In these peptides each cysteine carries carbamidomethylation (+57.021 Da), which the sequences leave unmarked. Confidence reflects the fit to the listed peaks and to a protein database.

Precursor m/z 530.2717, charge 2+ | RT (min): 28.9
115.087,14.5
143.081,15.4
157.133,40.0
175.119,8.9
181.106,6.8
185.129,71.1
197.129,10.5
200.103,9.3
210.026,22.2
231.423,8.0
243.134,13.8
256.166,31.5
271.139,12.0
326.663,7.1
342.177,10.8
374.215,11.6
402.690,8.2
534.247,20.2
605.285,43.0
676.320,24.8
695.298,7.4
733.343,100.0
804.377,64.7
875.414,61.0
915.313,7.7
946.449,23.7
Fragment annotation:
  733.343 y8
  185.129 b2
  804.377 y9
  875.414 y10
  605.285 y6
  157.133 a2
  256.166 b3
  676.320 y7
  946.449 y11
  534.247 y5
  143.081 int. AA
  115.087 int. AA-CO
  271.139 int. AAAG
  374.215 y4
  200.103 int. AAG
  175.119 y1
  402.690 y9^2+
Sequences that fit:
  LAAAGAACAAGR, 99%
Calculated monoisotopic mass: 1058.5291 Da
Error: -0.3 ppm
Cleavages seen: 9 of 11
Observed mass: 1058.529 Da

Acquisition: Protein digestion was performed with trypsin. Instrument: Q Exactive (fragmentation by HCD).